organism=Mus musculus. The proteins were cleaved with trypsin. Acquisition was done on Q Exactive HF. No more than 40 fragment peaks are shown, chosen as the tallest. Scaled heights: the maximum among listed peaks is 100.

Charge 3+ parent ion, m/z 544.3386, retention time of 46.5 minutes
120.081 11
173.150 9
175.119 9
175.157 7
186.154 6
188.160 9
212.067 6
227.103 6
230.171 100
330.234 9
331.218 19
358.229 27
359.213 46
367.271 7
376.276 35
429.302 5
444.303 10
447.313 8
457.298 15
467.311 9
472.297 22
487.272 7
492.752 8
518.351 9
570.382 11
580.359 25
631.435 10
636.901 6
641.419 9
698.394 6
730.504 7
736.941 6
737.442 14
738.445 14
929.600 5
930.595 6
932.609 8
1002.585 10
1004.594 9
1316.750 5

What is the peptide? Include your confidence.
[+229.1629]-ELPEAEK[+229.1629]K[+229.1629]
Probability correct: 99%

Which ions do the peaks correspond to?
376.276 [y1], 367.271 [y2^2+], 467.311 [y4^2+], 580.359 [y6^2+], 636.901 [y7^2+], 359.213 [b1], 472.297 [b2], 698.394 [b4], 331.218 [a1], 444.303 [a2], 230.171 [intact tag]

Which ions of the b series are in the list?
b1, b2 and b4.

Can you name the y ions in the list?
y1, y2, y4, y6 and y7.